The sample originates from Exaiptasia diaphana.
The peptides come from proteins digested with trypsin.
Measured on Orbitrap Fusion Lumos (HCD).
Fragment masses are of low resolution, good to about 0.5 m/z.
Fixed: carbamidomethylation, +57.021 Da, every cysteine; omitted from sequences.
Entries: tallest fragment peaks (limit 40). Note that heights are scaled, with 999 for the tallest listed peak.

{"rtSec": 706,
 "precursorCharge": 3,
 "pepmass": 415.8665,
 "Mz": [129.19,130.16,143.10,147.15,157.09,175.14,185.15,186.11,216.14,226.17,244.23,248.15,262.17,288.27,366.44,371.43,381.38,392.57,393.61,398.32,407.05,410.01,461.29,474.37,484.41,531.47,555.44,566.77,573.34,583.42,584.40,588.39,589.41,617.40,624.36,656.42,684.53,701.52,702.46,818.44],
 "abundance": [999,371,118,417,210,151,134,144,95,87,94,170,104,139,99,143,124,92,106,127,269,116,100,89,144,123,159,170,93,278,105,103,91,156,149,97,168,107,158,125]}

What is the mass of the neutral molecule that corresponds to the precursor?
1244.578 Da = 3 × (m/z − 1.00728).

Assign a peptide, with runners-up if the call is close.
LANEGHYAQDK
Confidence: confident, 99%

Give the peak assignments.
mz,ion
129.19,y1-H2O
147.15,y1
157.09,a2
566.77,y10 2+
624.36,y5
185.15,b2
818.44,y7
381.38,y6 2+
531.47,y9 2+
393.61,b7 2+
262.17,y2
461.29,y4
244.23,y2-H2O
474.37,y8 2+